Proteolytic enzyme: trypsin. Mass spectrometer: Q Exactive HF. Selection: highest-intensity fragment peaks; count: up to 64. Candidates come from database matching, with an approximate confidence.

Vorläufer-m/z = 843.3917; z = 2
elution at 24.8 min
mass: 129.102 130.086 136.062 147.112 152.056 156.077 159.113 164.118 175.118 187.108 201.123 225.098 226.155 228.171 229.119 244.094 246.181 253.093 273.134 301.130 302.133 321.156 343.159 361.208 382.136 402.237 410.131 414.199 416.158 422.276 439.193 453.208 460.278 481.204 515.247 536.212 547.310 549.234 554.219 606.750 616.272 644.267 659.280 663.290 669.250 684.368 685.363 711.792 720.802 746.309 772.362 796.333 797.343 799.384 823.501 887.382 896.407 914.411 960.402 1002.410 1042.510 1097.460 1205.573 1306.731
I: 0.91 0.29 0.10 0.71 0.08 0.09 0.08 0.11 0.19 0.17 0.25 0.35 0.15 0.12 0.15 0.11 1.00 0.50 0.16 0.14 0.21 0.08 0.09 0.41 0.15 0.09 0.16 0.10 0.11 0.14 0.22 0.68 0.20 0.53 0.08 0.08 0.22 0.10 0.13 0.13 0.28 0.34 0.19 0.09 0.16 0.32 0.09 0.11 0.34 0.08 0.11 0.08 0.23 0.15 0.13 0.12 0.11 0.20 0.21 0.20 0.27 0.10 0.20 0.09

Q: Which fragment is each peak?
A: {"147.112": "y(1)", "246.181": "y(2)", "361.208": "y(3)", "460.278": "y(4)", "547.310": "y(5)", "684.368": "y(6)", "799.384": "y(7)", "914.411": "y(8)", "1042.510": "y(9)", "1205.573": "y(10)", "229.119": "b(2)", "481.204": "b(4)", "644.267": "b(5)", "772.362": "b(6)", "887.382": "b(7)", "1002.410": "b(8)", "663.290": "b(11)^2+", "720.802": "b(12)^2+", "129.102": "y(1)-H2O", "130.086": "y(1)-NH3", "228.171": "y(2)-H2O", "896.407": "y(8)-H2O", "711.792": "b(12)-H2O^2+", "201.123": "a(2)", "453.208": "a(4)", "616.272": "a(5)", "159.113": "int SV-CO", "187.108": "int SV", "225.098": "int HS", "253.093": "int DH", "273.134": "int HY-CO", "301.130": "int HY", "302.133": "int SVD", "382.136": "int EDH", "416.158": "int DHY", "439.193": "int DHSV"}

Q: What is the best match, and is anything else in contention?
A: VEDHYKDDHSVDVK, 0.99

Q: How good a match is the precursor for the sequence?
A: We calculate m/z 843.3919, so the error is -0.3 ppm.

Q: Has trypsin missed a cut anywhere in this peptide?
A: The number of missed sites is 1: after K6.